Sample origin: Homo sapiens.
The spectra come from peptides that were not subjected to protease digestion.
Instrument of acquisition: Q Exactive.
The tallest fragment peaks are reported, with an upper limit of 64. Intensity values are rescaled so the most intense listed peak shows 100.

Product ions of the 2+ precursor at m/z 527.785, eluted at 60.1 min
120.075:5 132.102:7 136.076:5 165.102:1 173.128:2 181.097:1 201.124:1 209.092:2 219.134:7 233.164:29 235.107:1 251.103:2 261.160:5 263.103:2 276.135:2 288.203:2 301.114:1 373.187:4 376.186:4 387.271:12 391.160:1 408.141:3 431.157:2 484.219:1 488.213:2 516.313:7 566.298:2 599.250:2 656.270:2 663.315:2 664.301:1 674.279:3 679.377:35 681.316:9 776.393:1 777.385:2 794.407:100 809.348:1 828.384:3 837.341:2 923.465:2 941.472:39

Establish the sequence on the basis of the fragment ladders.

Charge 2+ and m/z 527.785 put the neutral mass of the precursor at 1053.555 Da.

Beginning at water plus a proton (19.018), read the y ions from the C-terminus:
y1 132.102: +113.084 = L/I
y2 288.203: +156.101 = R
y3 387.271: +99.068 = V
y4 516.313: +129.042 = E
y5 679.377: +163.064 = Y
y6 794.407: +115.030 = D
y7 941.472: +147.065 = F
The last y ion falls 113.09 short of MH+, which corresponds to L/I

b-ion series, N-terminus onward, starting at 1.007 (a proton):
b2 261.160: +260.153 = maybe F + L/I; order not shown
b3 376.186: +115.026 = D
b? 923.465: +547.279 = a gap, left open
Gap between the last b ion and the whole peptide (MH+, less water): 113.09 = L/I

Peptide: LFDYEVRL | calculated mass: 1053.549 Da. The mass differences alone cannot distinguish L from I.

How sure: almost certain
Fragment ions:
ion	m/z
y1	132.102
imm. Y	136.076
a2	233.164
FD-28 internal	235.107
b2	261.160
FD internal	263.103
y2	288.203
b3	376.186
y3	387.271
DYE internal	408.141
y4	516.313
y5	679.377
y6-18	776.393
y6-17	777.385
y6	794.407
b7	923.465
y7	941.472